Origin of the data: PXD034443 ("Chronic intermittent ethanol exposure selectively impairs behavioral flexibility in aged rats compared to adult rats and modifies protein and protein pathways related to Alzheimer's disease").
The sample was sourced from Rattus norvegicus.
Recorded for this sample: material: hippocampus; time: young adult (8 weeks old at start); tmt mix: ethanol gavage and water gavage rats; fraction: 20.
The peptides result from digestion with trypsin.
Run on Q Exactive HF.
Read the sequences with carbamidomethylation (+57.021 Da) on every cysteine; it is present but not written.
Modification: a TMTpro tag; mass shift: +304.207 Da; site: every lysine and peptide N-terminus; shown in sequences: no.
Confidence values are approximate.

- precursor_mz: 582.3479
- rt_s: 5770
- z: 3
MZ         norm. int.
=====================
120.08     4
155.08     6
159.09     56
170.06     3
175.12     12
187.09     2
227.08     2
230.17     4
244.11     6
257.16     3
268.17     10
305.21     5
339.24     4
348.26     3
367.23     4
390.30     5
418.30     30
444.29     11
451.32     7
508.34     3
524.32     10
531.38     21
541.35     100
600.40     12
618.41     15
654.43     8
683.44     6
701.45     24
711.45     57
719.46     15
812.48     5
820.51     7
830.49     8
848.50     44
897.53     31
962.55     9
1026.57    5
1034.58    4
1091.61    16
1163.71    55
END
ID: LLSTEWGLPGLVR (99%)
Mods: only the fixed ones; Mass error: +0.6 ppm; Intensity explained: 83%; Backbone bonds with an ion: 10 of 12; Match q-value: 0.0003; Observed mass: 1744.022 Da; Order not fixed by the main ion series: G10-V12
Peaks accounted for: int. PG at 155.08, Imm-W at 159.09, y_1 at 175.12, int. WG at 244.11, y_2-NH3 at 257.16, int. GLP at 268.17, tag ion at 305.21, int. PGLV at 367.23, a_1 at 390.30, b_1 at 418.30, y_4 at 444.29, y_5-NH3 at 524.32, b_2 at 531.38, y_5 at 541.35, b_3-H2O at 600.40, b_3 at 618.41, y_6 at 654.43, b_4-H2O at 701.45, y_7 at 711.45, b_4 at 719.46, a_5 at 820.51, b_5-H2O at 830.49, b_5 at 848.50, y_8 at 897.53, y_9 at 1026.57, b_6 at 1034.58, b_7 at 1091.61